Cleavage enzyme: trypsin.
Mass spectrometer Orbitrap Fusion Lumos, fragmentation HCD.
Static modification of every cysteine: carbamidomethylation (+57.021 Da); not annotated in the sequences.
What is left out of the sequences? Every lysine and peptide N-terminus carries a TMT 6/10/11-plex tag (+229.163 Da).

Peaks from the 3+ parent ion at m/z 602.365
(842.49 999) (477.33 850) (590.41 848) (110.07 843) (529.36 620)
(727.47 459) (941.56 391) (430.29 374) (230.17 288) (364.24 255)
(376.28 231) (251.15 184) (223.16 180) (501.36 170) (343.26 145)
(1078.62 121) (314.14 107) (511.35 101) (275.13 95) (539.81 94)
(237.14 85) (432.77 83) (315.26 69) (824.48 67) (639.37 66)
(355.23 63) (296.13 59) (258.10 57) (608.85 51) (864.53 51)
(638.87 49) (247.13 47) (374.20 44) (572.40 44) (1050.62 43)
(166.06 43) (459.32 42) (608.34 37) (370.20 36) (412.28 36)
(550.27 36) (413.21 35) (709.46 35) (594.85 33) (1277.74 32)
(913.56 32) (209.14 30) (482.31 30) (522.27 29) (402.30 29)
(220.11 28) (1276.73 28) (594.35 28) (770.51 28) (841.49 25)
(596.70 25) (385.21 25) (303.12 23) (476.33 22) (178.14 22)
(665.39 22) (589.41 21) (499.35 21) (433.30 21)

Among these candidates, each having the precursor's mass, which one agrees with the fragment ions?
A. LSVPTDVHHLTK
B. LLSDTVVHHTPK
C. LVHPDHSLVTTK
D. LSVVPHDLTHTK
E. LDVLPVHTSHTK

Answer A: LSVPTDVHHLTK.

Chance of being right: 99%
Annotation: 110.07 = immonium H, 209.14 = internal-VH-CO, 223.16 = internal-HL-CO, 230.17 = intact tag, 237.14 = internal-VH, 247.13 = internal-HH-CO, 251.15 = internal-HL, 275.13 = internal-HH, 296.13 = internal-PTD-H2O, 314.14 = internal-PTD, 315.26 = a1, 343.26 = b1, 355.23 = y4-H2O²⁺, 364.24 = y4²⁺, 374.20 = internal-VHH, 376.28 = y1, 385.21 = internal-SVPT, 402.30 = a2, 412.28 = b2-H2O, 413.21 = internal-VPTD, 430.29 = b2, 432.77 = y5²⁺, 459.32 = y2-H2O, 477.33 = y2, 482.31 = y6²⁺, 501.36 = a3, 511.35 = b3-H2O, 529.36 = b3, 539.81 = b8²⁺, 550.27 = internal-PTDVH, 572.40 = y3-H2O, 590.41 = y3, 608.34 = b9²⁺, 608.85 = b9²⁺+i, 638.87 = y9²⁺, 639.37 = y9²⁺+i, 709.46 = y4-H2O, 727.47 = y4, 824.48 = b6-H2O, 842.49 = b6, 864.53 = y5, 913.56 = a7, 941.56 = b7, 1050.62 = a8, 1078.62 = b8, 1276.73 = y9, 1277.74 = y9+i